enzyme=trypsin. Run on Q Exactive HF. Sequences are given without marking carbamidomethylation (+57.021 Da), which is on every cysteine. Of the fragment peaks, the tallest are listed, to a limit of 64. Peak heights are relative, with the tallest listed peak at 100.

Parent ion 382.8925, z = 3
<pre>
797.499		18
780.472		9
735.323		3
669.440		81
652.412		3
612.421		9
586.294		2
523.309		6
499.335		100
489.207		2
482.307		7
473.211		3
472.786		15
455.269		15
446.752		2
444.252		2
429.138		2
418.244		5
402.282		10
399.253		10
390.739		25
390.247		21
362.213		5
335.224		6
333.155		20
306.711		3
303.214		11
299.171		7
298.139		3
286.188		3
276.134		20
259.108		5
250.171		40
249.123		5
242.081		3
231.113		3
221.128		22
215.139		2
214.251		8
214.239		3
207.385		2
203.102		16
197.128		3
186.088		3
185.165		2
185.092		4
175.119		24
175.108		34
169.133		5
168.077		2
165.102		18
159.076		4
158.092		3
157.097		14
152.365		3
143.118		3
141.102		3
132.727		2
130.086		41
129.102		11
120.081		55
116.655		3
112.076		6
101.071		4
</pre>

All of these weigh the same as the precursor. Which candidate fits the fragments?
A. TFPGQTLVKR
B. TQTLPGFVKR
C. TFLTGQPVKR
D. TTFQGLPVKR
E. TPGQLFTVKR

The answer is D.

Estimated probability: 99%
What each peak is:
101.071,Imm-Q
120.081,Imm-F
158.092,y(1)-NH3
169.133,PV-CO internal
175.108,a(2)
175.119,y(1)
185.092,b(2)-H2O
186.088,QG internal
197.128,PV internal
203.102,b(2)
221.128,TF-CO internal
231.113,TF-H2O internal
249.123,TF internal
250.171,y(4)++
276.134,FQ internal
286.188,y(2)-NH3
299.171,QGL internal
303.214,y(2)
306.711,y(5)++
333.155,FQG internal
335.224,y(6)++
390.739,y(7)-NH3++
399.253,y(7)++
402.282,y(3)
472.786,y(8)++
482.307,y(4)-NH3
499.335,y(4)
523.309,y(9)++
612.421,y(5)
652.412,y(6)-NH3
669.440,y(6)
780.472,y(7)-NH3
797.499,y(7)